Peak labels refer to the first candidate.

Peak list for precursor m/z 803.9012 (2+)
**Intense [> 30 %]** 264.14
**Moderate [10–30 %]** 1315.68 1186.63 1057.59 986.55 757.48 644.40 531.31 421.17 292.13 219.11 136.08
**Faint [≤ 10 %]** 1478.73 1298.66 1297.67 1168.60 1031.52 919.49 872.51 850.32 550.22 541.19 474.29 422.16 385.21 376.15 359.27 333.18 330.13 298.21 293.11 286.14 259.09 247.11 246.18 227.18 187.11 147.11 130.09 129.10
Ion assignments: 129.10 [y1-18], 130.09 [y1-17], 136.08 [Y immonium], 147.11 [y1], 227.18 [internal LL], 246.18 [y2], 259.09 [internal EE], 264.14 [a2], 286.14 [internal LGD], 292.13 [b2], 330.13 [internal EEA], 359.27 [y3], 385.21 [internal GDIV], 421.17 [b3], 474.29 [y4], 531.31 [y5], 550.22 [b4], 644.40 [y6], 757.48 [y7], 850.32 [b7], 872.51 [y8], 986.55 [y9], 1057.59 [y10], 1186.63 [y11], 1297.67 [y12-18], 1298.66 [y12-17], 1315.68 [y12]
Peptide: [+57.0215]-AYEEANDLLGDIVK
Posterior probability: 0.60
Close rivals: something else, probability 0.40

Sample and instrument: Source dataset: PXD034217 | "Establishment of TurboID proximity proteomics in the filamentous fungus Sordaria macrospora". The sample was taken from Sordaria macrospora. Protein digestion was performed with trypsin. Acquired on Q Exactive HF. Fragment peaks have been charge-reduced to 1+ wherever their charge could be determined.